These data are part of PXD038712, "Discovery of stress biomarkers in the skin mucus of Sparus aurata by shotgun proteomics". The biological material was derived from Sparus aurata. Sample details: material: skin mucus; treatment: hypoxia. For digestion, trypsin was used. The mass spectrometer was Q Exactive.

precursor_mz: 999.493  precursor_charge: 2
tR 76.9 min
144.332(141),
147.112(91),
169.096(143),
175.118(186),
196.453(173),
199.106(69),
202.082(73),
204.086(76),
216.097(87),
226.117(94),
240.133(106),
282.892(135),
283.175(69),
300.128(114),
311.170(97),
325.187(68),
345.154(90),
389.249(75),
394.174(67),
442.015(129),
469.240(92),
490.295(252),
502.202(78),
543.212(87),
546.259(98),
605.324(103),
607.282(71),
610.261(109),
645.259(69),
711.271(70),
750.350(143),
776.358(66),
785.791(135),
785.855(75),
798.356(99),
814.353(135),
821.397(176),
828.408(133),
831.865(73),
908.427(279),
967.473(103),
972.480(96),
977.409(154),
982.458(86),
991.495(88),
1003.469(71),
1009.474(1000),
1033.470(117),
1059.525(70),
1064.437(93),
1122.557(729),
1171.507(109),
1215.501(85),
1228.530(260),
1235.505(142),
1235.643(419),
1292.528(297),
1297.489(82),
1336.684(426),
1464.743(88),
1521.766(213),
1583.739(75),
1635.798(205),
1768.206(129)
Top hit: FSQNGQTLITSSEDTTIR, confident
Modified residues: none
Chemical formula: C83H136N24O33
Calculated monoisotopic mass: 1996.9702 Da
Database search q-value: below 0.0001
Source protein: Apoptotic protease-activating factor 1 (APAF1, A0A671VQ00)
Residues: 1001-1018
Taxon: Sparus aurata
Order not fixed by the main ion series: F1-Q3, S12-E13, T16-I17
Matched peaks: y1 = 175.118; y3 = 389.249; y4 = 490.295; y5 = 605.324; y7 = 821.397; y8 = 908.427; y9 = 1009.474; y10 = 1122.557; y11 = 1235.643; y12 = 1336.684; y13 = 1464.743; y14 = 1521.766; y15 = 1635.798; b3-18 = 345.154; b6-17 = 645.259; b9-17 = 972.480; int(SQ) = 216.097; int(QNG) = 300.128